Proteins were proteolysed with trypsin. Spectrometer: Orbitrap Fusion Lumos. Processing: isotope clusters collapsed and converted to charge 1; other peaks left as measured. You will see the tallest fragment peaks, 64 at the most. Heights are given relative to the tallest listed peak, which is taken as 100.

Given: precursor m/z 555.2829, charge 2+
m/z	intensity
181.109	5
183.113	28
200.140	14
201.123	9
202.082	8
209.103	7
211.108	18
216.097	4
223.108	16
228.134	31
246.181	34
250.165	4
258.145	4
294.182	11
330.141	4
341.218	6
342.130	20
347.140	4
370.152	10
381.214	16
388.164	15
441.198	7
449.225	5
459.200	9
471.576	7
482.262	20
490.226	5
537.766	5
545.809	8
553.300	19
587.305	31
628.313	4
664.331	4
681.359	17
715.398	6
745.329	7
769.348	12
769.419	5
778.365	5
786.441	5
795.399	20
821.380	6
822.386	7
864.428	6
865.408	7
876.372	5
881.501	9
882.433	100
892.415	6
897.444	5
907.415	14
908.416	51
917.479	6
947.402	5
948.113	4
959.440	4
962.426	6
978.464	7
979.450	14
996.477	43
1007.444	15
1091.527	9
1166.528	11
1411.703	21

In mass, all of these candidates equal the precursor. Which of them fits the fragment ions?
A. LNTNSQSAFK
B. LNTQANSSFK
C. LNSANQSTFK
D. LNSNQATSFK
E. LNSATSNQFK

Final answer: D, LNSNQATSFK.

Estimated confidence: almost certain
Explained peaks:
882.433  y8
996.477  y9
228.134  b2
795.399  y7
482.262  y4
553.300  y5
211.108  b2-NH3
681.359  y6
381.214  y3
200.140  a2
979.450  y9-NH3
294.182  y2
202.082  internal NS
865.408  y8-NH3
978.464  y9-H2O
864.428  y8-H2O
490.226  y9-NH3²⁺
664.331  y6-NH3
330.141  internal SNQ